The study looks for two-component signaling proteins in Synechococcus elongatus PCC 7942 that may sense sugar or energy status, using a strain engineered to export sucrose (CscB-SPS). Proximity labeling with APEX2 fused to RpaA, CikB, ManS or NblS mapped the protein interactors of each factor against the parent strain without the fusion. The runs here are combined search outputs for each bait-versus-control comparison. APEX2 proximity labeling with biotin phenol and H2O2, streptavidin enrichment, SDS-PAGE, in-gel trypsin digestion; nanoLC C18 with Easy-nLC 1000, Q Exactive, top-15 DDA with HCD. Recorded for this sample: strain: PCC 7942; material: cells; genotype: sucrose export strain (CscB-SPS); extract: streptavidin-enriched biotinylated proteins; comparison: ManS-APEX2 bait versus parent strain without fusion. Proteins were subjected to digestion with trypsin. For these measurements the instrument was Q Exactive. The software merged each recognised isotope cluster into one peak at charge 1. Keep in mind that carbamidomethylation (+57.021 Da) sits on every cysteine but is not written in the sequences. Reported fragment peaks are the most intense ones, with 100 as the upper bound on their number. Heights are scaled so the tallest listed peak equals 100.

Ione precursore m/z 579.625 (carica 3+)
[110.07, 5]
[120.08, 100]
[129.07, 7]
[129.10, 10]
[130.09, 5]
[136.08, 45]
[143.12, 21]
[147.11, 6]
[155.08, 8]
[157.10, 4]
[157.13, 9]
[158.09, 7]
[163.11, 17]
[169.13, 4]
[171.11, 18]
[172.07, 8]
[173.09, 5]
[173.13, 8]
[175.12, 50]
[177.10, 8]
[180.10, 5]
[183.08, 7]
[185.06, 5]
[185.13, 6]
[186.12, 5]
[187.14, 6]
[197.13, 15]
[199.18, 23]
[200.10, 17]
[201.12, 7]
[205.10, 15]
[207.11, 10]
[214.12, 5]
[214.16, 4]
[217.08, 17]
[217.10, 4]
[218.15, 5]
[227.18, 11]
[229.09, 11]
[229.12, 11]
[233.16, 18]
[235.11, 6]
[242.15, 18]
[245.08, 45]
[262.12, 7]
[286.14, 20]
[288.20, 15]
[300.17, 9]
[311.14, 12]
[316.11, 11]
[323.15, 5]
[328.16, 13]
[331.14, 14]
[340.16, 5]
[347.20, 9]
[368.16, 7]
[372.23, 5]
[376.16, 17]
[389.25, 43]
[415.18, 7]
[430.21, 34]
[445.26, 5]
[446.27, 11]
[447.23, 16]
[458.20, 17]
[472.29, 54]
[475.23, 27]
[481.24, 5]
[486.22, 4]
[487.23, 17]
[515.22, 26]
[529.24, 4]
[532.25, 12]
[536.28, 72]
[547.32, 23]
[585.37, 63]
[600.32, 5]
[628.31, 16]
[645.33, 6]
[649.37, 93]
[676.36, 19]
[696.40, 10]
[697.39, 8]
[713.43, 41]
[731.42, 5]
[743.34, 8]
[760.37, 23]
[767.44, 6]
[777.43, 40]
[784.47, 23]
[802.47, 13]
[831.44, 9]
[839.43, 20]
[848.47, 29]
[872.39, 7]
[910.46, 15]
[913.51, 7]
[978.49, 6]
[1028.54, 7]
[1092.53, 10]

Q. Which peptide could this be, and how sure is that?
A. FGGNVGLDEAQIM(ox)TLR
Match probability: 99%
Not ruled out: none in contention

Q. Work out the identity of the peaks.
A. 120.08 (Imm-F), 129.10 (int VG-CO), 143.12 (int GL-CO), 157.10 (int VG), 158.09 (y1-NH3), 171.11 (int GL), 172.07 (int GN), 175.12 (y1), 177.10 (a2), 186.12 (y3-H2O 2+), 200.10 (int AQ), 201.12 (int LD-CO), 205.10 (b2), 214.12 (int NV), 214.16 (int QI-CO), 217.08 (int DE-CO), 229.09 (int GGN), 229.12 (int LD), 242.15 (int QI), 245.08 (int DE), 262.12 (b3), 286.14 (int GLD), 288.20 (y2), 316.11 (int DEA), 328.16 (int GGNV), 372.23 (y3-NH3), 376.16 (b4), 389.25 (y3), 415.18 (int GLDE), 447.23 (a5), 458.20 (b5-NH3), 472.29 (y4-CH4SO), 475.23 (b5), 515.22 (b6-NH3), 532.25 (b6), 536.28 (y4), 585.37 (y5-CH4SO), 628.31 (b7-NH3), 645.33 (b7), 649.37 (y5), 713.43 (y6-CH4SO), 743.34 (b8-NH3), 777.43 (y6), 784.47 (y7-CH4SO), 831.44 (y7-NH3), 848.47 (y7), 872.39 (b9-NH3), 913.51 (y8-CH4SO), 1028.54 (y9-CH4SO), 1092.53 (y9)